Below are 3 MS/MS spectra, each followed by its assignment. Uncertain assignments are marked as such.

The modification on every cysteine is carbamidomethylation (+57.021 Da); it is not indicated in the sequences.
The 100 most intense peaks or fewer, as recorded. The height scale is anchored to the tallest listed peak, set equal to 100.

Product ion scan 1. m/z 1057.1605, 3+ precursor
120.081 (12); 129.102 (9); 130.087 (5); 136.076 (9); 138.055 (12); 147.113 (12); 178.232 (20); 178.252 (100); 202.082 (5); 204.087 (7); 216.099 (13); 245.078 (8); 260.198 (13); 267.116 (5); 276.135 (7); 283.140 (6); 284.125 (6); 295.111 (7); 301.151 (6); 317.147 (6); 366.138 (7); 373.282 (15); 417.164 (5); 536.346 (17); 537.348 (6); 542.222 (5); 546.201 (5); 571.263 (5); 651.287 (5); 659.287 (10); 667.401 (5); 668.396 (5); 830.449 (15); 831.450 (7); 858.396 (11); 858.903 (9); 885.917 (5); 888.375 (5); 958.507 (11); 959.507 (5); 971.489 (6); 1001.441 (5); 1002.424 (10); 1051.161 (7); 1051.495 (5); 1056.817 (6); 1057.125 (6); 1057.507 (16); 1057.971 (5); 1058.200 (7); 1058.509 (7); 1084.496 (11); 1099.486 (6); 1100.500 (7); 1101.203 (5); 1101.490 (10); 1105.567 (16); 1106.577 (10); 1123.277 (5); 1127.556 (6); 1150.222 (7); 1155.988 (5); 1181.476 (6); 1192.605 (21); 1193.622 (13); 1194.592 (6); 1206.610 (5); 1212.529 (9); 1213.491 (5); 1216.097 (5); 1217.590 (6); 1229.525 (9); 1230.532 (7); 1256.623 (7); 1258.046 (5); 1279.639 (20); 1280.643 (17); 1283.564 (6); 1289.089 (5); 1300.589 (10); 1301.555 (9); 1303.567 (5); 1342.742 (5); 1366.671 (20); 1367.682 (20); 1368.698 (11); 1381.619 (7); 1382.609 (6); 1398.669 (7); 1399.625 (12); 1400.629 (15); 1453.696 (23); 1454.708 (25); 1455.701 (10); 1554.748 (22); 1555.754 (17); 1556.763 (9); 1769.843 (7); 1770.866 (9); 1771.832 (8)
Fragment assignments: 147.113 -> y1 +K | 260.198 -> y2 +L | 373.282 -> y3 +L | 536.346 -> y4 +Y | 830.449 -> y6 +YM | 958.507 -> y7 +Q | 1105.567 -> y8 +F | 1192.605 -> y9 +S | 1279.639 -> y10 +S | 1366.671 -> y11 +S | 1453.696 -> y12 +S | 1554.748 -> y13 +T | 1769.843 -> y15 +SQ | 202.082 -> b2 +NS | 301.151 -> b3 +V | 1100.500 -> b10 | 1229.525 -> b11 +E | 1300.589 -> b12 +A | 1399.625 -> b13 +V | 129.102 -> y1-H2O | 130.087 -> y1-NH3 | 283.140 -> b3-H2O | 284.125 -> b3-NH3 | 1283.564 -> b12-NH3 | 1381.619 -> b13-H2O | 1051.161 -> precursor-NH3+++ | 317.147 -> internal SQT | 120.081 -> imm F | 136.076 -> imm Y | 537.348 -> y4 iso1 | 831.450 -> y6 iso1 | 959.507 -> y7 iso1 | 1051.495 -> precursor-NH3+++ iso1 | 1106.577 -> y8 iso1 | 1230.532 -> b11 iso1 | 1280.643 -> y10 iso1 | 1367.682 -> y11 iso1 | 1400.629 -> b13 iso1 | 1454.708 -> y12 iso1 | 1455.701 -> y12 iso2 | 1555.754 -> y13 iso1 | 1556.763 -> y13 iso2
Top hit: NSVDELNN[Deamidated]NVEAVSQTSSSSFQYMYLLK via the M+1 peak
Conf.: very low, 30%
Competing matches: NSVDELN[Deamidated]NNVEAVSQTSSSSFQYMYLLK via the M+1 peak [very low, 20%]; NSVDELNN[Deamidated]N[Deamidated]VEAVSQTSSSSFQYMYLLK [very low, 15%]; NSVDELN[Deamidated]NN[Deamidated]VEAVSQTSSSSFQYMYLLK [very low, 10%]

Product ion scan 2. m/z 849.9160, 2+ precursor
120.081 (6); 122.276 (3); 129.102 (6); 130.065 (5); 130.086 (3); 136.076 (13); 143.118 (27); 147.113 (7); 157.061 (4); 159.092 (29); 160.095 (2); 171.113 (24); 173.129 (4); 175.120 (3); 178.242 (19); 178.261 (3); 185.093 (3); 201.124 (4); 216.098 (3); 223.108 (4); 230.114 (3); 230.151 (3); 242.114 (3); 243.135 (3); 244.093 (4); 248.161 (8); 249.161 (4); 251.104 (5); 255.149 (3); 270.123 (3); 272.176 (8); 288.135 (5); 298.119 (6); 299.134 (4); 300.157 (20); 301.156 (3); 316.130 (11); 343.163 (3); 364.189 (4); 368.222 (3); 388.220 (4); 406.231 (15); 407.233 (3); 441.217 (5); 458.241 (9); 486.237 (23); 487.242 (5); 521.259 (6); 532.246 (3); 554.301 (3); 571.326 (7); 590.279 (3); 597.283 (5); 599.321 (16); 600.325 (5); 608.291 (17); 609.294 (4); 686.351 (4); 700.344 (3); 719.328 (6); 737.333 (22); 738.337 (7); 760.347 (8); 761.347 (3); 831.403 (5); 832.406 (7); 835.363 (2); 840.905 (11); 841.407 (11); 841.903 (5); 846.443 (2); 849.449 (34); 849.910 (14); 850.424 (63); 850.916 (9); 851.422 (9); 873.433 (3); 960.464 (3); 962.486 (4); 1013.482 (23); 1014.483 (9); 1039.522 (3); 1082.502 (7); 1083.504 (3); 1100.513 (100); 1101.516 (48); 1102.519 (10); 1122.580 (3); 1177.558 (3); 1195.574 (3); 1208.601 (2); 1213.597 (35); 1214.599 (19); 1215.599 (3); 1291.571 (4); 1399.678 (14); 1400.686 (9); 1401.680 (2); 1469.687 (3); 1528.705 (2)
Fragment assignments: 147.113 -> y1 +K | 846.443 -> y6 | 1208.601 -> y9 +SFQ | 1469.687 -> y12 +SSS | 230.114 -> b2 +QT | 129.102 -> y1-H2O | 130.086 -> y1-NH3 | 299.134 -> b3-H2O | 835.363 -> b8-H2O | 840.905 -> precursor-H2O++ | 849.910 -> precursor++ | 120.081 -> imm F | 136.076 -> imm Y | 841.407 -> precursor-H2O++ iso1 | 841.903 -> precursor-H2O++ iso2
Top hit: QTSSSSFQYM[Oxidation]YLLK
Conf.: medium, 70%
Competing matches: none

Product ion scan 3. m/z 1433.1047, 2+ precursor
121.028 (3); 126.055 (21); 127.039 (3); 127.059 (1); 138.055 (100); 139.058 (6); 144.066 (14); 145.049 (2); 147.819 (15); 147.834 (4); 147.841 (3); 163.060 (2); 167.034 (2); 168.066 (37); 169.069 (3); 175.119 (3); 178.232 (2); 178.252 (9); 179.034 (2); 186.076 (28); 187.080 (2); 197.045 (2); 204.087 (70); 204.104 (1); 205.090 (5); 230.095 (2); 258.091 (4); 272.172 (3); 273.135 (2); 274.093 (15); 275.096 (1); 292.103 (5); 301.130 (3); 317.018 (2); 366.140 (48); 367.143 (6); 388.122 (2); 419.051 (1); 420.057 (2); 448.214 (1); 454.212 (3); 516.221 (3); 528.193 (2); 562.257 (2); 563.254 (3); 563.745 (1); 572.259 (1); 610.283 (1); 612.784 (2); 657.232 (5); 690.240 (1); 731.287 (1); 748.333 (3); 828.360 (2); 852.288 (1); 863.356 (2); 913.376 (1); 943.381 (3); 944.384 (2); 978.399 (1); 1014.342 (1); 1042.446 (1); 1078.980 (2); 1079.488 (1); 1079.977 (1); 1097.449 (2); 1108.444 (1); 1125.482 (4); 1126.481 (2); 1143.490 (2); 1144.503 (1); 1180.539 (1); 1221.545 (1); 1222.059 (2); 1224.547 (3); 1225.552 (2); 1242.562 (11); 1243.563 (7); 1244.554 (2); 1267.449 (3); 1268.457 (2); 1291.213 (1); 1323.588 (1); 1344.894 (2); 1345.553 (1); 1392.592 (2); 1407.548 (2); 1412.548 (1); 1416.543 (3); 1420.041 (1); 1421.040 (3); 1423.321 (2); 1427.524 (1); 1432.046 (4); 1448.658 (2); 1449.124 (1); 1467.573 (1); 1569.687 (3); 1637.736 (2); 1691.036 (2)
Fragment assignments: 175.119 -> y1 +R | 448.214 -> y4 +SGE | 562.257 -> y5 +N | 748.333 -> y6 +W | 863.356 -> y7 +D | 978.399 -> y8 +D | 1267.449 -> y10 +CE | 1467.573 -> y12 +SI | 1042.446 -> b10 | 1180.539 -> b12-H2O | 1143.490 -> b21-H2O++ | 1268.457 -> y10 iso1
Top hit: ESHPNATFSAVGEASICEDDWNSGER
Conf.: fairly high, 85%
Competing matches: none
Monoisotopic mass: 2864.1944 Da; Bond coverage: 9 of 25; Residues the ladder does not order: E1-A10, V11-A14, S15-I16, C17-E18, S23-E25

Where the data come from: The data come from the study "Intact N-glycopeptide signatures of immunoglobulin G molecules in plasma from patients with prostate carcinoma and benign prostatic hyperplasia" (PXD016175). The sample under study is from Homo sapiens. Digestion enzyme: trypsin. Acquisition: HCD on Orbitrap Fusion Lumos.